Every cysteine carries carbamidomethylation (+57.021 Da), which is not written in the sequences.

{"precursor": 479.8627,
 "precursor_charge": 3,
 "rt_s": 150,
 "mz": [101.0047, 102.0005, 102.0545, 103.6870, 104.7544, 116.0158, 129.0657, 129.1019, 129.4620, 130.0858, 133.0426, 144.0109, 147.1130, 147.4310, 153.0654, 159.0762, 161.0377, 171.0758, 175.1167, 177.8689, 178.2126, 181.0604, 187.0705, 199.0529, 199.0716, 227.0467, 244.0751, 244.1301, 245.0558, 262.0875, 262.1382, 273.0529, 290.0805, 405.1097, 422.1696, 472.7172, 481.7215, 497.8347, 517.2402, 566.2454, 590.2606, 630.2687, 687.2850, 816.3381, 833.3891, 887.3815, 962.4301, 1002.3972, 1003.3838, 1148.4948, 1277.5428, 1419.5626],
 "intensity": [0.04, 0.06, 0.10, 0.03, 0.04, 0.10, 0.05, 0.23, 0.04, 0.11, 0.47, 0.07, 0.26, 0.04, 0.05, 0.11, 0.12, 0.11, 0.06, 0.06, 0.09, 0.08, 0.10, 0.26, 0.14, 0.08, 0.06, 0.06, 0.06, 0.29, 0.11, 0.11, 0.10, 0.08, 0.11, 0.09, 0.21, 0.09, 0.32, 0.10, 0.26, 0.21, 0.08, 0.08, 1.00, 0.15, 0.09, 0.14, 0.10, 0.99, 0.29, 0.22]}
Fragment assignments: {"147.1130": "y1", "262.1382": "y2", "422.1696": "y3", "590.2606": "y5", "833.3891": "y7", "962.4301": "y8", "481.7215": "y8++", "517.2402": "y9++", "1148.4948": "y10", "1277.5428": "y11", "290.0805": "b2", "405.1097": "b3", "129.1019": "y1-H2O", "130.0858": "y1-NH3", "244.1301": "y2-H2O", "472.7172": "y8-H2O++", "566.2454": "y10-NH3++", "630.2687": "y11-H2O++", "133.0426": "a1", "262.0875": "a2", "159.0762": "int(DA-CO)", "187.0705": "int(DA)", "102.0545": "Imm-E"}
Interpretation: CEDAESRPACDK
Est. probability: 99%
Competing matches: none close
Chemical formula: C54H88N18O24S2; Calculated mass: 1436.5660 Da; Precursor error: +0.2 ppm; Bond coverage: 9 of 11; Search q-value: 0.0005; Measured neutral mass: 1436.566 Da

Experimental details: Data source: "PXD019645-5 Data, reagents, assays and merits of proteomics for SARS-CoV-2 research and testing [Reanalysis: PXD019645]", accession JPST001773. The peptides come from proteins digested with trypsin. Instrument for these spectra: Orbitrap Fusion Lumos.